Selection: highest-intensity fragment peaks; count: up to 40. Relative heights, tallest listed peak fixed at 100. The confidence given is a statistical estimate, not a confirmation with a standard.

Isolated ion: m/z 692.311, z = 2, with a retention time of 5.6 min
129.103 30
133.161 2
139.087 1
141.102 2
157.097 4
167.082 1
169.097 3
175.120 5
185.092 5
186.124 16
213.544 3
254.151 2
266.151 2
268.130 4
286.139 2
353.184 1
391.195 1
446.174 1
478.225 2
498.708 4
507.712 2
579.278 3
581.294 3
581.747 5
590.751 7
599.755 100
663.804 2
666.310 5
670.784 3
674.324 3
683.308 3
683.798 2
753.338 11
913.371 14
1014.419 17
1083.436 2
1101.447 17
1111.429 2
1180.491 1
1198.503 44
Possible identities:
- GKPSTC(cam)SSTSSER, probability 0.99
Modified residues: carbamidomethylation on C6 | Molecular formula: C52H90N18O24S | Bond coverage: 11 of 12 | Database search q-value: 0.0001 | Source protein: Disintegrin and metalloproteinase domain-containing protein 10 (adam10a, A0A1D5NT24) | Location: 614-626 | Taxon: Danio rerio
Labelled peaks: 175.120 -> y1 +R, 391.195 -> y3 +SE, 478.225 -> y4 +S, 579.278 -> y5 +T, 666.310 -> y6 +S, 753.338 -> y7 +S, 913.371 -> y8 +C(cam), 1014.419 -> y9 +T, 507.712 -> y9^2+, 1101.447 -> y10 +S, 1198.503 -> y11 +P, 599.755 -> y11^2+, 663.804 -> y12^2+ +K, 186.124 -> b2 +GK, 498.708 -> y9-H2O^2+, 1083.436 -> y10-H2O, 1180.491 -> y11-H2O, 590.751 -> y11-H2O^2+, 169.097 -> b2-NH3, 266.151 -> b3-NH3, 353.184 -> b4-NH3, 683.308 -> precursor-H2O^2+, 683.798 -> precursor-NH3^2+, 157.097 -> int. PS-CO, 167.082 -> int. PS-H2O, 185.092 -> int. PS, 268.130 -> int. PST-H2O, 286.139 -> int. PST, 446.174 -> int. PSTC(cam)

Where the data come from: The biological source of the sample is Danio rerio. Sample conditions: material: gastrointestinal tract. Digestion was done with trypsin. Tandem mass spectra were obtained on Q Exactive HF by means of HCD fragmentation.